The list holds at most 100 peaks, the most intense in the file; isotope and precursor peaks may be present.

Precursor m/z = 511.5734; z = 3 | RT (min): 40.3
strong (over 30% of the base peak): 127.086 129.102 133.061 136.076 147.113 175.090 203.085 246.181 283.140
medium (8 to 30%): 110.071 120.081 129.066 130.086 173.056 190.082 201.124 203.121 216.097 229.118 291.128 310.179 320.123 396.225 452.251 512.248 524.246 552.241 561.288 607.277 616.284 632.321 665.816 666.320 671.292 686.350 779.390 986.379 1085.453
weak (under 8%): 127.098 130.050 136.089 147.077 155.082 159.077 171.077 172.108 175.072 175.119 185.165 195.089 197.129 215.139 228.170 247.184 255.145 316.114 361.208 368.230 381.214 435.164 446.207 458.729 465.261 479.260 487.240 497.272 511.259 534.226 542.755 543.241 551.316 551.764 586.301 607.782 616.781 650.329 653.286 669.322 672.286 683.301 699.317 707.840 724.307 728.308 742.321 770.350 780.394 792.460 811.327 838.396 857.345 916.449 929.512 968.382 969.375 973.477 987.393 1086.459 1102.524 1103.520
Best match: AMVEEGHFAAEDVK
Conf.: confident, 99%
Modified residues: none
Molecular formula: C66H101N17O23S
Cleavages seen: 11 of 13
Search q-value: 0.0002
From protein: Spectrin alpha chain, non-erythrocytic 1 (SPTAN1, Q13813)
Residues: 849-862
Precursor neutral mass: 1531.698 Da
Peptide ends: one end was not made by the enzyme
Fragment matches:
ion	m/z
Imm-H	110.071
Imm-F	120.081
y_1-H2O	129.102
y_1-NH3	130.086
y_1	147.113
a_2	175.090
b_2	203.085
y_2-H2O	228.170
y_2	246.181
y_2 13C	247.184
internal-EEG	316.114
y_3	361.208
y_8^2	458.729
y_9^2	487.240
y_10-H2O^2	542.755
y_10^2	551.764
y_5	561.288
y_11-H2O^2	607.277
y_11-H2O^2 13C	607.782
y_11^2	616.284
y_11^2 13C	616.781
y_6	632.321
y_12^2	665.816
y_12^2 13C	666.320
y_7	779.390
y_7 13C	780.394
y_8	916.449
y_9	973.477
y_10	1102.524
y_10 13C	1103.520

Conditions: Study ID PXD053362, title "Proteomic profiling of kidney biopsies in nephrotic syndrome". This sample is of Homo sapiens origin. Conditions of this sample: material: laser-microdissected kidney biopsy tissue (FFPE); clinical group: idiopathic nephrotic syndrome. Peptides were produced with trypsin as the protease. Tandem mass spectra were obtained on Orbitrap Exploris 480 by means of HCD fragmentation.